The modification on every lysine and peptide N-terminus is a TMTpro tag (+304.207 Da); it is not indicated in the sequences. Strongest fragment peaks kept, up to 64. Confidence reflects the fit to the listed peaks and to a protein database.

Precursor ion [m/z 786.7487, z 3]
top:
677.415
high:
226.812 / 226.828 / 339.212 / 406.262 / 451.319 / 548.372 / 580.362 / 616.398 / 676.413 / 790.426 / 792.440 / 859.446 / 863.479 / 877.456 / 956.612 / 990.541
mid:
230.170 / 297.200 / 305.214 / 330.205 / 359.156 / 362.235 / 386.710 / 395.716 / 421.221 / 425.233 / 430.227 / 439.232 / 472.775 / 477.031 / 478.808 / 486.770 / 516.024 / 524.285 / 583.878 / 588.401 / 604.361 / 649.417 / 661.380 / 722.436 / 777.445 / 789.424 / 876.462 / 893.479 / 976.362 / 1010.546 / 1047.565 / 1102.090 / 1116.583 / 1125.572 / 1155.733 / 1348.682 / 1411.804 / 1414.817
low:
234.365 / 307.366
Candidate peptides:
1) TPTGESIGSVDFADPEK	near certain
Taxon: Bdellovibrio bacteriovorus
Peak labels:
whole tag	305.214
y3-H2O++	330.205
y3++	339.212
GSVD internal	359.156
b1	406.262
y1	451.319
y2	580.362
b3	604.361
b4	661.380
y3	677.415
b5	790.426
y4	792.440
b6-H2O	859.446
y5	863.479
b6	877.456
b7	990.541
y6	1010.546
b8	1047.565
b9-H2O	1116.583
y7	1125.572
b11	1348.682

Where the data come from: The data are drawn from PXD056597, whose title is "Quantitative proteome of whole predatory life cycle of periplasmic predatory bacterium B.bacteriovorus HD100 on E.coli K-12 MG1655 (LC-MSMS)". Organism: Bdellovibrio bacteriovorus HD100. Conditions of this sample: strain: HD100 and K-12 MG1655; material: cell pellet; genotype: wild type; medium: Ca/HEPES buffer. The proteins were cleaved with trypsin. Acquisition instrument: Orbitrap Fusion Lumos.